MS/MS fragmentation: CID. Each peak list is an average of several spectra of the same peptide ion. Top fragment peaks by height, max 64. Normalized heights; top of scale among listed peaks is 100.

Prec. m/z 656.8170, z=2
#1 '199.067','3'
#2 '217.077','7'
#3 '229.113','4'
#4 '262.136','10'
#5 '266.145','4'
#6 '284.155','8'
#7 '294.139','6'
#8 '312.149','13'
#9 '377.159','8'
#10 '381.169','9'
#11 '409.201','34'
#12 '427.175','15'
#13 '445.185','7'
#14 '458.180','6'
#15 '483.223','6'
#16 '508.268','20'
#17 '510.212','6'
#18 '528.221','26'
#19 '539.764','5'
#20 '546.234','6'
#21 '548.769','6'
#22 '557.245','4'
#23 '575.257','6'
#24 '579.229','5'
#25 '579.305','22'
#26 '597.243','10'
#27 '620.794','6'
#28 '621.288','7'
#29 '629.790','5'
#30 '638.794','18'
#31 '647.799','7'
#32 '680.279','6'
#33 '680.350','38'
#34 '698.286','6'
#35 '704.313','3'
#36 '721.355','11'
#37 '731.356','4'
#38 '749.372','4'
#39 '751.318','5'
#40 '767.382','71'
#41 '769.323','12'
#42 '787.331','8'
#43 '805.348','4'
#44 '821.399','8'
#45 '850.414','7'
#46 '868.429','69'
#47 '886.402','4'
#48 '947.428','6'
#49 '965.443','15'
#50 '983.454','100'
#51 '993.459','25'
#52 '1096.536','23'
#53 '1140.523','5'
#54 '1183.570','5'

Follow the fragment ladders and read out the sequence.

Precursor (2+) at m/z 656.8170: neutral mass 1311.619 Da.

From the C-terminus, the y series, with water plus one proton (19.018) as its origin:
y2 262.136: +243.118 = a gap (could be D + K, or G + W, or R + S, in either order)
y3 409.201: +147.065 = F
y4 508.268: +99.067 = V
y5 579.305: +71.037 = A
y6 680.350: +101.045 = T
y7 767.382: +87.032 = S
y8 868.429: +101.047 = T
y9 983.454: +115.025 = D
y10 1096.536: +113.082 = L/I
y11 1183.570: +87.034 = S
What remains between the final y ion and the whole peptide (MH+)? 129.06 = E

b series (read from the N-terminus; start 1.007, a proton):
b2 217.077: +216.070 = a gap (could be D + T, or E + S, in either order)
b4 445.185: +228.108 = a gap (could be D + L/I, or E + V, or M + P, in either order)
b5 546.234: +101.049 = T
b 805.348: +259.114 = a gap (could be C + R, or M + Q, in either order)

So far the sequence reads ESLDTSTAVF<243.118>, with masses in place of the unread parts. Each L may be isoleucine.

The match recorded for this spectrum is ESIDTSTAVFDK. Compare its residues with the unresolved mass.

243.118 = DK (calculated 243.122)
Calculated mass 1311.619 Da; observed 1311.619 Da.

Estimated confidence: 99%
Ion assignments: 199.067 [b2-H2O]; 217.077 [b2]; 229.113 [int(ID)]; 262.136 [y2]; 312.149 [b3-H2O]; 409.201 [y3]; 427.175 [b4-H2O]; 445.185 [b4]; 483.223 [y9-H2O(2+)]; 508.268 [y4]; 528.221 [b5-H2O]; 539.764 [y10-H2O(2+)]; 546.234 [b5]; 548.769 [y10(2+)]; 579.305 [y5]; 647.799 [precursor-H2O(2+)]; 680.350 [y6]; 749.372 [y7-H2O]; 767.382 [y7]; 787.331 [b8-H2O]; 805.348 [b8]; 850.414 [y8-H2O]; 868.429 [y8]; 886.402 [b9-H2O]; 965.443 [y9-H2O]; 983.454 [y9]; 1096.536 [y10]; 1183.570 [y11]